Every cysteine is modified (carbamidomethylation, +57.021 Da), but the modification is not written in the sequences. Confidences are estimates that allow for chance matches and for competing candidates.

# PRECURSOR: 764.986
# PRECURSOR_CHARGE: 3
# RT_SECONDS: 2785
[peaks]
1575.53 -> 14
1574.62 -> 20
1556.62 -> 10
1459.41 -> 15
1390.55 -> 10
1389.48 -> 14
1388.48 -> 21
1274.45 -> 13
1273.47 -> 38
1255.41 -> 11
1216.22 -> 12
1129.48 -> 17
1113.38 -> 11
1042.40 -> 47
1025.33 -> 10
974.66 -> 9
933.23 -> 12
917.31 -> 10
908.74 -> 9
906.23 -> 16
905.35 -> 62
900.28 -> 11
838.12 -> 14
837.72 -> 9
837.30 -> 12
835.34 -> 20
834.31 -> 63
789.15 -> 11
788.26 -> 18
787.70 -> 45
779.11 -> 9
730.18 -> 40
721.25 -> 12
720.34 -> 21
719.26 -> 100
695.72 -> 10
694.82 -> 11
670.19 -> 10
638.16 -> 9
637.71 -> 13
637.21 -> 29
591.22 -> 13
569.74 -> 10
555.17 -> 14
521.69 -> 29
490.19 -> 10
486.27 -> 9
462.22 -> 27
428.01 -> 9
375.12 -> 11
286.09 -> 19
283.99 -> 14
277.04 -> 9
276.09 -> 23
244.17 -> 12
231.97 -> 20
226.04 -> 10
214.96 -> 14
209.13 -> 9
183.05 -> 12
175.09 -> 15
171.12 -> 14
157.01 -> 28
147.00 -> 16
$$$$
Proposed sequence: (carb)-LSTDCVDADGSSHADGAEWTR, 0.75
Precursor neutral mass: 2291.936 Da
Identified fragments: b1 at 157.01 | y1 at 175.09 | b2-H2O at 226.04 | b2 at 244.17 | y2 at 276.09 | y3 at 462.22 | y9(2+) at 521.69 | y4 at 591.22 | y12(2+) at 637.21 | b13(2+) or y13(2+) at 694.82 | y6 or b6 at 719.26 | y14(2+) or b14(2+) at 730.18 | y15(2+) or b15(2+) at 787.70 | y7 or b7 at 834.31 | y16(2+) at 837.30 | y8 or b8 at 905.35 | y17(2+) at 917.31 | y19(2+) at 1025.33 | y9 at 1042.40 | y10 at 1129.48 | y12 at 1273.47 | y12 iso1 at 1274.45 | y13 or b13 at 1388.48 | b14 or y14 at 1459.41 | y15-H2O or b15-H2O at 1556.62 | y15 or b15 at 1574.62

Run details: Proteins were digested with trypsin. Fragmentation method: HCD. The fragment scans are low resolution (about ±0.5 m/z).